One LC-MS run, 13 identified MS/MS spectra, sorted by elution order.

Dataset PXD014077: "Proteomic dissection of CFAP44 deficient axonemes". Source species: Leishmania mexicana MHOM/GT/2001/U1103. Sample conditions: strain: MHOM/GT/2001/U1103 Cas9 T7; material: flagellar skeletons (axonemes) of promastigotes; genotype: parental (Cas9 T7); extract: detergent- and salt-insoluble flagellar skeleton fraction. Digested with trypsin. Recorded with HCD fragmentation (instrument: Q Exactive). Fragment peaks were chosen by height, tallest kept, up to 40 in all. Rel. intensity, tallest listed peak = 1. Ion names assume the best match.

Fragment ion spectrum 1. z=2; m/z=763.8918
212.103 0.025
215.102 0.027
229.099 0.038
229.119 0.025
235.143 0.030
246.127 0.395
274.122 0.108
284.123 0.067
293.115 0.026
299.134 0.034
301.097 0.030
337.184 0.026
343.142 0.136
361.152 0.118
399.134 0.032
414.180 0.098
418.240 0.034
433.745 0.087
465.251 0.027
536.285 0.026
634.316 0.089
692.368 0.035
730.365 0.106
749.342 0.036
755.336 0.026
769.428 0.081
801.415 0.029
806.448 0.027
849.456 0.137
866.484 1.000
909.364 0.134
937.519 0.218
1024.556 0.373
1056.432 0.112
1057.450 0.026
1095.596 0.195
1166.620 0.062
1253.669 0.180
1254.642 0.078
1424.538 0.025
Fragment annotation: 769.428 (y8), 866.484 (y9 +P), 433.745 (y9^2), 937.519 (y10 +A), 1024.556 (y11 +S), 1095.596 (y12 +A), 1166.620 (y13 +A), 1253.669 (y14 +S), 274.122 (b2 +C(cam)L), 361.152 (b3 +S), 849.456 (y9-NH3), 343.142 (b3-H2O), 414.180 (b4-H2O), 246.127 (a2), 337.184 (int(APPA)), 536.285 (int(PPAAQA))
First choice: C(cam)LSAASAPPAAQAGVR, probability 0.90
Calculated monoisotopic mass: 1525.7671 Da
Matched intensity: 74%
Organism: Leishmania mexicana
Measured neutral mass: 1525.769 Da
Residues the ladder does not order: C1-L2, P9-R16

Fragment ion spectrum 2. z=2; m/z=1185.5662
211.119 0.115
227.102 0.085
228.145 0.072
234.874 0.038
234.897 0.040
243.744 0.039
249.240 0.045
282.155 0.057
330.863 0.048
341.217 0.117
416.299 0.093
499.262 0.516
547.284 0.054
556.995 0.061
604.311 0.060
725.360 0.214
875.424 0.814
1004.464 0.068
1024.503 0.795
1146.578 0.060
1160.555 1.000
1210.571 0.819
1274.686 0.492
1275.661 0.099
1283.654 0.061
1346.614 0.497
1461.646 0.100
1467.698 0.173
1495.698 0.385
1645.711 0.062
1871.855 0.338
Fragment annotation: 547.284 (y5), 604.311 (y6 +G), 875.424 (y9 +PSS), 1004.464 (y10 +E), 1160.555 (y12 +GV), 1346.614 (y14 +AD), 1461.646 (y15 +D), 1871.855 (y19), 228.145 (b2 +AR), 499.262 (b5 +AAE), 725.360 (b7 +PE), 1024.503 (b10 +LAD), 1210.571 (b12 +AD), 1495.698 (b15 +GVE), 211.119 (b2-NH3), 282.155 (b3-NH3), 227.102 (int(EP))
First choice: ARAAEPELADADGVEPSSGPTSSR, probability 0.90
Calculated monoisotopic mass: 2369.1095 Da
Matched intensity: 81%
Organism: Leishmania mexicana
Measured neutral mass: 2369.118 Da
Residues the ladder does not order: A1-R2, A3-E5, P6-E7, L8-A9, A11-D12, G13-V14, P16-S18, P20-R24

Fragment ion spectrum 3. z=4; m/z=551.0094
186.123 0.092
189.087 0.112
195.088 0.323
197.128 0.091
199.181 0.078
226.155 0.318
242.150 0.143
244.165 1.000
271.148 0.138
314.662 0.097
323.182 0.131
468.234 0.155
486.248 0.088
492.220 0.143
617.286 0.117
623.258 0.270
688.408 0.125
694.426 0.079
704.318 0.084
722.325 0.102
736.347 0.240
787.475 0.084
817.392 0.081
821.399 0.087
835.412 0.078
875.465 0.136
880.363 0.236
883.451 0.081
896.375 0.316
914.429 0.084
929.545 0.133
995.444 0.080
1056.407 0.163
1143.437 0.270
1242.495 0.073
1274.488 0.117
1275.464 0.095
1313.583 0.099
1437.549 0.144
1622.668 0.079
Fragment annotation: 244.165 (y2 +PK), 195.088 (b2 +HG), 323.182 (b3 +K), 486.248 (b4 +Y), 617.286 (b5 +M), 704.318 (b6 +S), 880.363 (b14^2), 226.155 (y2-H2O), 468.234 (b4-H2O), 492.220 (int(YRGD))
First choice: HGKYMSC(cam)C(cam)LMYRGDVVPK, probability 0.90
Calculated monoisotopic mass: 2200.0050 Da
Matched intensity: 41%
Measured neutral mass: 2200.008 Da
Residues the ladder does not order: H1-G2, C7-D14, P17-K18

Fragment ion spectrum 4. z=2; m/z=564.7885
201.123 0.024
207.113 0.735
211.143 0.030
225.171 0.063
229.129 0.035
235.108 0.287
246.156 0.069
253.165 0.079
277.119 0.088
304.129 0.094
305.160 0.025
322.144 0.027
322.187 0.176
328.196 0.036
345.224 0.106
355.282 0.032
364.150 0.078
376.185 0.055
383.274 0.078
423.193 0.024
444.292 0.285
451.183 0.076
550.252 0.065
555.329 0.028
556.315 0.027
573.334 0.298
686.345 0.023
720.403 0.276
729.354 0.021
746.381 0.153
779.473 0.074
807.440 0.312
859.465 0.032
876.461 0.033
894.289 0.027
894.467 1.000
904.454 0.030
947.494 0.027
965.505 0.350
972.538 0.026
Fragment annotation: 246.156 (y2 +AR), 345.224 (y3 +V), 444.292 (y4 +V), 573.334 (y5 +E), 720.403 (y6 +F), 807.440 (y7 +S), 894.467 (y8 +S), 965.505 (y9 +A), 235.108 (b2 +YA), 229.129 (y2-NH3), 328.196 (y3-NH3), 555.329 (y5-H2O), 876.461 (y8-H2O), 947.494 (y9-H2O), 304.129 (b3-H2O), 207.113 (a2), 277.119 (int(FE)), 364.150 (int(SFE)), 376.185 (int(FEV)), 451.183 (int(SSFE))
First choice: YASSFEVVAR, probability 0.99
Calculated monoisotopic mass: 1127.5611 Da
Matched intensity: 80%
Organism: Leishmania mexicana
Measured neutral mass: 1127.562 Da
Residues the ladder does not order: A9-R10

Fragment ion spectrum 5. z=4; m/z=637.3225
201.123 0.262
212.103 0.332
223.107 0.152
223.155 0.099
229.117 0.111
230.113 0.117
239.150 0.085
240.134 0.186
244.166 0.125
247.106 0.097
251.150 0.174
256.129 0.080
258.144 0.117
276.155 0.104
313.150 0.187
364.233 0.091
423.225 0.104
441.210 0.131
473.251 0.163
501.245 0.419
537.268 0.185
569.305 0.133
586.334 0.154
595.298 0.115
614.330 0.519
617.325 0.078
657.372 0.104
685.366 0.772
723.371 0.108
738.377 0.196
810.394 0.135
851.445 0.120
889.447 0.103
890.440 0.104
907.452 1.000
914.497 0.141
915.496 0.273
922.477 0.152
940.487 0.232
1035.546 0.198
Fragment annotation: 276.155 (y2 +EK), 423.225 (y3 +F), 537.268 (y4 +N), 723.371 (y6 +SV), 810.394 (y7 +S), 907.452 (y8 +P), 1035.546 (y9 +K), 738.377 (y13^2), 501.245 (b4), 614.330 (b5 +L), 685.366 (b6 +A), 940.487 (b9 +PSA), 258.144 (y2-H2O), 889.447 (y8-H2O), 851.445 (b8-H2O), 922.477 (b9-H2O), 223.107 (a2), 473.251 (a4), 586.334 (a5), 657.372 (a6), 212.103 (int(PN)), 223.155 (int(LH-CO)), 230.113 (int(TQ)), 251.150 (int(LH)), 256.129 (int(APS)), 313.150 (int(PNT)), 364.233 (int(LHL)), 441.210 (int(PNTQ)), 569.305 (int(PNTQK))
First choice: SYLHLAPSAMPNTQKPSSVNFEK, probability 0.99
Calculated monoisotopic mass: 2545.2635 Da
Matched intensity: 80%
Measured neutral mass: 2545.261 Da
Residues the ladder does not order: S1-H4, P7-A9, P11-Q14, S18-V19, E22-K23

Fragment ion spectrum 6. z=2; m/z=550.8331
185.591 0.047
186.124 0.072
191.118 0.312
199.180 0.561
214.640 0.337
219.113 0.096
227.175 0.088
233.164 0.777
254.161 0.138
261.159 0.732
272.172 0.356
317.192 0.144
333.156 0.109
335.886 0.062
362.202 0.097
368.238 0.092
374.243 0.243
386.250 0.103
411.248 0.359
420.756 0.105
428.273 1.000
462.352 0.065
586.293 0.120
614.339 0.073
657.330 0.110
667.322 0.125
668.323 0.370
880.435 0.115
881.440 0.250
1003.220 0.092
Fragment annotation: 428.273 (y3 +PRR), 614.339 (y5 +AD), 420.756 (y7^2 +LI), 261.159 (b2 +FL), 374.243 (b3 +L), 411.248 (y3-NH3), 233.164 (a2), 199.180 (int(LL-CO)), 227.175 (int(LL)), 254.161 (int(PR))
First choice: FLLIADPRR, probability 0.95
Calculated monoisotopic mass: 1099.6502 Da
Matched intensity: 57%
Organism: Leishmania mexicana
Measured neutral mass: 1099.652 Da
Residues the ladder does not order: F1-L2, A5-D6, P7-R9

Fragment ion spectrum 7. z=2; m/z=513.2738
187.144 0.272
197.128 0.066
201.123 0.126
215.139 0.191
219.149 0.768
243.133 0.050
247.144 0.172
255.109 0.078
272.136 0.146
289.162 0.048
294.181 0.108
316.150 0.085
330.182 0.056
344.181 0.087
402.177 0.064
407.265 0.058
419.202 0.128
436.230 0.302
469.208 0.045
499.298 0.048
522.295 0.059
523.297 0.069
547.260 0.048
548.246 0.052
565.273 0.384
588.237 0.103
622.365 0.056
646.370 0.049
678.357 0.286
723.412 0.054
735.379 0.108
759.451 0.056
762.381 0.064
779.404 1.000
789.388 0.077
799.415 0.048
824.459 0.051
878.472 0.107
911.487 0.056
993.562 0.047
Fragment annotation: 289.162 (y2 +NR), 436.230 (y3 +F), 565.273 (y4 +E), 678.357 (y5 +L), 779.404 (y6 +T), 878.472 (y7 +V), 247.144 (b2 +FV), 272.136 (y2-NH3), 419.202 (y3-NH3), 547.260 (y4-H2O), 548.246 (y4-NH3), 762.381 (y6-NH3), 330.182 (b3-H2O), 219.149 (a2), 187.144 (int(TL-CO)), 197.128 (int(TL-H2O)), 201.123 (int(VT)), 215.139 (int(TL)), 243.133 (int(LE)), 344.181 (int(TLE))
First choice: FVTLEFNR, probability 0.99
Calculated monoisotopic mass: 1024.5342 Da
Matched intensity: 77%
Organism: Leishmania mexicana
Measured neutral mass: 1024.533 Da
Residues the ladder does not order: N7-R8

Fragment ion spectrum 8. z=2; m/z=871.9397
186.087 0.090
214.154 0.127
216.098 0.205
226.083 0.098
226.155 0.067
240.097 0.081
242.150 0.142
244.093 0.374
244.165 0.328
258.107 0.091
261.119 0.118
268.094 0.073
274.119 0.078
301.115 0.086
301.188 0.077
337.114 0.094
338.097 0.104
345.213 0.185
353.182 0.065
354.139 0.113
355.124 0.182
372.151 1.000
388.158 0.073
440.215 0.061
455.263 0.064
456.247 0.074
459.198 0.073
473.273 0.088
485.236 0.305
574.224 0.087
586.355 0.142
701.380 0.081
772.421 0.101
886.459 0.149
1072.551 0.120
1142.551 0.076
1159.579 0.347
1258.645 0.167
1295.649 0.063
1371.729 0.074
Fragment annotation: 244.165 (y2 +PK), 345.213 (y3 +T), 473.273 (y4 +Q), 586.355 (y5 +L), 701.380 (y6 +D), 772.421 (y7 +A), 886.459 (y8 +N), 1072.551 (y9 +W), 1159.579 (y10 +S), 1258.645 (y11 +V), 1371.729 (y12 +L), 244.093 (b2 +NE), 372.151 (b3 +Q), 485.236 (b4 +L), 226.155 (y2-H2O), 455.263 (y4-H2O), 456.247 (y4-NH3), 1142.551 (y10-NH3), 226.083 (b2-H2O), 354.139 (b3-H2O), 355.124 (b3-NH3), 216.098 (a2), 186.087 (int(NA)), 214.154 (int(QL-CO)), 240.097 (int(EQ-H2O)), 242.150 (int(QL)), 258.107 (int(EQ)), 274.119 (int(SW)), 301.115 (int(NAD)), 459.198 (int(SWNA))
First choice: NEQLVSWNADLQTPK, probability 0.99
Calculated monoisotopic mass: 1741.8635 Da
Matched intensity: 86%
Organism: Leishmania mexicana
Measured neutral mass: 1741.865 Da
Residues the ladder does not order: N1-E2, P14-K15

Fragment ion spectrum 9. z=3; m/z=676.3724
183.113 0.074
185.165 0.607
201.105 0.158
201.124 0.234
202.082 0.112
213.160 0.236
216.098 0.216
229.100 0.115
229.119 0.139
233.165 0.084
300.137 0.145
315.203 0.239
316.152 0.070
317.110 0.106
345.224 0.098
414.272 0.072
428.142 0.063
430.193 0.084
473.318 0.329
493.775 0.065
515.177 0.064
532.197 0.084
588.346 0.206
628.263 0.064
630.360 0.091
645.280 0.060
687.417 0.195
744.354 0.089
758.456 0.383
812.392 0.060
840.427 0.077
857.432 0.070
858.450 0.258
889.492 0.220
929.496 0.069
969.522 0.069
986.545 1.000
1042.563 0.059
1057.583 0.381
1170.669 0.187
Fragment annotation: 473.318 (y4), 588.346 (y5 +D), 687.417 (y6 +V), 758.456 (y7 +A), 889.492 (y8 +M), 986.545 (y9 +P), 493.775 (y9^2), 1057.583 (y10 +A), 1170.669 (y11 +L), 213.160 (b2 +VI), 744.354 (b7), 857.432 (b8 +L), 969.522 (y9-NH3), 185.165 (a2), 183.113 (int(IS-H2O)), 201.105 (int(PM-CO)), 201.124 (int(IS)), 202.082 (int(NS)), 216.098 (int(SQ)), 229.100 (int(PM)), 229.119 (int(DL)), 300.137 (int(APM)), 316.152 (int(SDL)), 317.110 (int(NSD)), 430.193 (int(NSDL))
First choice: VISQNSDLLAPMAVDAVRK, probability 0.99
Calculated monoisotopic mass: 2026.0881 Da
Matched intensity: 79%
Organism: Leishmania mexicana
Measured neutral mass: 2026.095 Da
Residues the ladder does not order: V1-I2, S3-D7, A16-K19

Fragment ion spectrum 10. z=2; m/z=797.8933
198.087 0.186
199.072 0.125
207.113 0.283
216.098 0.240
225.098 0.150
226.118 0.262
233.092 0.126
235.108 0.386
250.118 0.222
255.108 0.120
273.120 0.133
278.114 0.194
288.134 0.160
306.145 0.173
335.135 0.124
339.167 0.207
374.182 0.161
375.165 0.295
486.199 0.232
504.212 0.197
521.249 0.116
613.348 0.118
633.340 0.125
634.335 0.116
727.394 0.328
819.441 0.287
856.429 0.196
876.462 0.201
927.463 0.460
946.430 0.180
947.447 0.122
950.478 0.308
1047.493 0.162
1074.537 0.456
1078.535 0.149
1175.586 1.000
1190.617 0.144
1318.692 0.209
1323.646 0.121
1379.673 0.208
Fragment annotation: 613.348 (y4), 727.394 (y5 +N), 856.429 (y6 +E), 927.463 (y7 +A), 1074.537 (y8 +F), 1175.586 (y9 +T), 1379.673 (y11 +GF), 216.098 (b2 +QS), 273.120 (b3 +G), 198.087 (b2-H2O), 199.072 (b2-NH3), 255.108 (b3-H2O), 504.212 (b5-NH3), 250.118 (int(NY-CO)), 278.114 (int(NY)), 288.134 (int(GFT-H2O)), 306.145 (int(GFT))
First choice: QSGFTFAENYFRK, probability 0.90
Calculated monoisotopic mass: 1593.7576 Da
Matched intensity: 50%
Organism: Leishmania mexicana
Measured neutral mass: 1593.772 Da
Residues the ladder does not order: Q1-S2, Y10-K13

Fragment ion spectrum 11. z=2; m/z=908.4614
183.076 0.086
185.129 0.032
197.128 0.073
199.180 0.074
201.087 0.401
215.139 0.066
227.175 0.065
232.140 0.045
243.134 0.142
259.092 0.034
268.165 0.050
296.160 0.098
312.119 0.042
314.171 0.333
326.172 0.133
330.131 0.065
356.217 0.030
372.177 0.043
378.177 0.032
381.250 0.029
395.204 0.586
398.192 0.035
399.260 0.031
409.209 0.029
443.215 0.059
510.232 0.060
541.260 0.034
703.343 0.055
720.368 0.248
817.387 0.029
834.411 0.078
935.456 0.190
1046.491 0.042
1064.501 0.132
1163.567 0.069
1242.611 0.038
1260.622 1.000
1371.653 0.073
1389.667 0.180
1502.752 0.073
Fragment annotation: 232.140 (y2 +GR), 395.204 (y3 +Y), 510.232 (y4 +D), 720.368 (y6 +PL), 834.411 (y7 +N), 935.456 (y8 +T), 1064.501 (y9 +E), 1163.567 (y10 +V), 1260.622 (y11 +P), 1389.667 (y12 +E), 1502.752 (y13 +L), 201.087 (b2 +EA), 314.171 (b3 +L), 378.177 (y3-NH3), 703.343 (y6-NH3), 817.387 (y7-NH3), 1046.491 (y9-H2O), 1242.611 (y11-H2O), 1371.653 (y12-H2O), 183.076 (b2-H2O), 296.160 (b3-H2O), 185.129 (int(AL)), 197.128 (int(PV)), 199.180 (int(LL-CO)), 215.139 (int(LE-CO)), 227.175 (int(LL)), 243.134 (int(LE)), 326.172 (int(EPV)), 356.217 (int(LLE)), 541.260 (int(PVETN))
First choice: EALLEPVETNPLDYGR, probability 0.99
Calculated monoisotopic mass: 1814.9050 Da
Matched intensity: 92%
Organism: Leishmania mexicana
Measured neutral mass: 1814.908 Da
Residues the ladder does not order: E1-A2, P11-L12, G15-R16

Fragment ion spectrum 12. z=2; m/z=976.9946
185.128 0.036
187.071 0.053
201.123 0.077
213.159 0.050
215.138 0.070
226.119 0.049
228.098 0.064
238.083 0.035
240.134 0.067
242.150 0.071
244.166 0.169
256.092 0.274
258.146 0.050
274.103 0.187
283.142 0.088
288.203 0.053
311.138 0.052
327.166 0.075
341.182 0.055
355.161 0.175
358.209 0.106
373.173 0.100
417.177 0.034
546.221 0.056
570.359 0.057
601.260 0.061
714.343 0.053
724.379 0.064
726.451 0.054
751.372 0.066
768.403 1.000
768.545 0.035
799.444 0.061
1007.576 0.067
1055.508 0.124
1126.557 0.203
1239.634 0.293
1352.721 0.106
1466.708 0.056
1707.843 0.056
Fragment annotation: 768.403 (y6), 1055.508 (y9 +TAD), 1126.557 (y10 +A), 1239.634 (y11 +I), 1352.721 (y12 +I), 601.260 (b7), 714.343 (b8 +I), 751.372 (y6-NH3), 311.138 (b4-H2O), 1466.708 (b16-H2O), 185.128 (int(IA)), 187.071 (int(AD)), 242.150 (int(QI))
First choice: AAADGSQIIATADPTTFFR, probability 0.90
Calculated monoisotopic mass: 1951.9640 Da
Matched intensity: 49%
Organism: Leishmania mexicana
Measured neutral mass: 1951.975 Da
Residues the ladder does not order: A1-Q7, T11-D13, P14-R19

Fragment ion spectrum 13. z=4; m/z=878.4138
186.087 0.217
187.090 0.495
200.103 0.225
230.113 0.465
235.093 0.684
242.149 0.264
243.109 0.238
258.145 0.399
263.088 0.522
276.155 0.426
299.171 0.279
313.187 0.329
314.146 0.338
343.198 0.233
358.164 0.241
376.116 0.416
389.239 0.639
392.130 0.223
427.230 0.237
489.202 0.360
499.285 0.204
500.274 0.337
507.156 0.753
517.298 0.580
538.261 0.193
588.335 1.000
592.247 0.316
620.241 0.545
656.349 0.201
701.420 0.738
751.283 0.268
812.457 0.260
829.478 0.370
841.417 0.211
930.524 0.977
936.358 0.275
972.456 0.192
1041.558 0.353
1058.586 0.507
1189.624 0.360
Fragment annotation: 276.155 (y2 +EK), 389.239 (y3 +L), 517.298 (y4 +Q), 588.335 (y5 +A), 701.420 (y6 +L), 829.478 (y7 +Q), 930.524 (y8 +T), 1058.586 (y9 +Q), 1189.624 (y10 +M), 263.088 (b2 +MM), 392.130 (b3 +E), 507.156 (b4 +D), 620.241 (b5 +I), 751.283 (b6 +M), 936.358 (b8 +NA), 258.145 (y2-H2O), 499.285 (y4-H2O), 500.274 (y4-NH3), 812.457 (y7-NH3), 1041.558 (y9-NH3), 235.093 (a2), 592.247 (a5), 186.087 (int(NA)), 200.103 (int(AQ)), 230.113 (int(TQ)), 242.149 (int(QI)), 243.109 (int(QN)), 299.171 (int(NAL)), 313.187 (int(QLA)), 314.146 (int(QNA)), 343.198 (int(TQI)), 376.116 (int(MED)), 427.230 (int(IQNA)), 489.202 (int(MEDI))
First choice: MMEDIMNATQIQNALASTDDQMQTQLAQLEK, probability 0.99
Calculated monoisotopic mass: 3509.6146 Da
Matched intensity: 90%
Measured neutral mass: 3509.626 Da
Residues the ladder does not order: N7-A8, T9-Q21, E30-K31